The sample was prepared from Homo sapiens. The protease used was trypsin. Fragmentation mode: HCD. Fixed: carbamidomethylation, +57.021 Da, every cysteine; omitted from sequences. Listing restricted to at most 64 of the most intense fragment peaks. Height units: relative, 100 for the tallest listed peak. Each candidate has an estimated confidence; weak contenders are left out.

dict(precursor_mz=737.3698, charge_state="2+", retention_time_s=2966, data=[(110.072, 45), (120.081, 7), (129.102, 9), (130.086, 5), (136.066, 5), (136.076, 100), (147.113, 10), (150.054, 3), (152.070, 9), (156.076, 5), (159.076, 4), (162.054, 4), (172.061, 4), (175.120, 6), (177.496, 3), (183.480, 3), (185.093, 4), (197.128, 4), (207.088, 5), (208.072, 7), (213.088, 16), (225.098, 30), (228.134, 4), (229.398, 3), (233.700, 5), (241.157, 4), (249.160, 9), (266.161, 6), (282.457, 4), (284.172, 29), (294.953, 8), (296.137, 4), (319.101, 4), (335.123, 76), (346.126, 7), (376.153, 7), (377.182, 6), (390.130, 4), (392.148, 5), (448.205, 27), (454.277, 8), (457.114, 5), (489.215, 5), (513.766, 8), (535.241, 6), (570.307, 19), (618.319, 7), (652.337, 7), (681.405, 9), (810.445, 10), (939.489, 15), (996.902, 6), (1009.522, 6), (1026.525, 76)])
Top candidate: (+42.01)-EYLSEEVQAVHK, 90%
Modifications: acetylation on the N-terminus
Chemical formula: C65H100N16O23
Error: +7.0 ppm
Source protein: Ubiquitin carboxyl-terminal hydrolase 39 (USP39, Q53GS9)
Residues the ladder does not order: V7-Q8, A9-V10
Assigned peaks:
* 110.072 = immonium H
* 129.102 = y1-H2O
* 130.086 = y1-NH3
* 136.076 = immonium Y
* 147.113 = y1
* 172.061 = b1
* 228.134 = internal-VQ
* 266.161 = y2-H2O
* 284.172 = y2
* 335.123 = b2
* 346.126 = internal-SEE
* 448.205 = b3
* 454.277 = y4
* 513.766 = y9 2+
* 535.241 = b4
* 570.307 = y10 2+
* 681.405 = y6
* 810.445 = y7
* 939.489 = y8
* 1026.525 = y9